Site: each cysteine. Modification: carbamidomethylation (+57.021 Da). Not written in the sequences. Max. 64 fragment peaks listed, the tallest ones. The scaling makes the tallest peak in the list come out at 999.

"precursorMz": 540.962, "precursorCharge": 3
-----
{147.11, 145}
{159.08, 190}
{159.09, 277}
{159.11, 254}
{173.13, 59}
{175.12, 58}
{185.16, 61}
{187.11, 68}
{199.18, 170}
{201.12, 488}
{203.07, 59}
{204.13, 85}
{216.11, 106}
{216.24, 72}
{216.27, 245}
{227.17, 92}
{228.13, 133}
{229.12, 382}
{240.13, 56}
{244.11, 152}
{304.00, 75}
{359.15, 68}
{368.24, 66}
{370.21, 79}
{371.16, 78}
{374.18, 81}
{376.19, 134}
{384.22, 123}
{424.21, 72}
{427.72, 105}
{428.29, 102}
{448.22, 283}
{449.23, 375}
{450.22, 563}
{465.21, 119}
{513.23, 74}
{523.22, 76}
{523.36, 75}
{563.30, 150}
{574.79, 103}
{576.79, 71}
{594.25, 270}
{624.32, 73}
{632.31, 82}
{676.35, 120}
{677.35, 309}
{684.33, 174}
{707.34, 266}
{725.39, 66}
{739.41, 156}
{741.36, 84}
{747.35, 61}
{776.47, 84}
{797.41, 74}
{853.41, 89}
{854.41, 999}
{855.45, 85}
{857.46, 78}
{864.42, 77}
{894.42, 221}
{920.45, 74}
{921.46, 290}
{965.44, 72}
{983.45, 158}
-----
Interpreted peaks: 147.11 is y1 | 574.79 is b10++ | 624.32 is b11++ | 684.33 is b6 | 725.39 is y6 | 797.41 is b7
Hits:
  RVPESDLVDHVVQK (90%)
PTMs: none | Molecular formula: C70H117N21O23 | Calculated mass: 1619.8631 Da | Share of listed intensity explained: 6% | Cleavages seen: 6 of 13 | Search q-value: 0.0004 | Source protein: eIF-2-alpha kinase GCN2 (EIF2AK4, E1BAL6) | Protein's organism: Bos taurus
Probably mixed in: VEFLECSAK (2+), giving 229.12 is b2 | 376.19 is b3 | 465.21 is y4 | 594.25 is y5 | 707.34 is y6 | 854.41 is y7 | 983.45 is y8

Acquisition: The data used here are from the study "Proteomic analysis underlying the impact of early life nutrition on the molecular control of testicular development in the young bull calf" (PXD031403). The sample is from Bos taurus. Experimental condition: material: testes parenchyma. enzyme=trypsin. Fragment spectra were generated by HCD and measured on Q Exactive.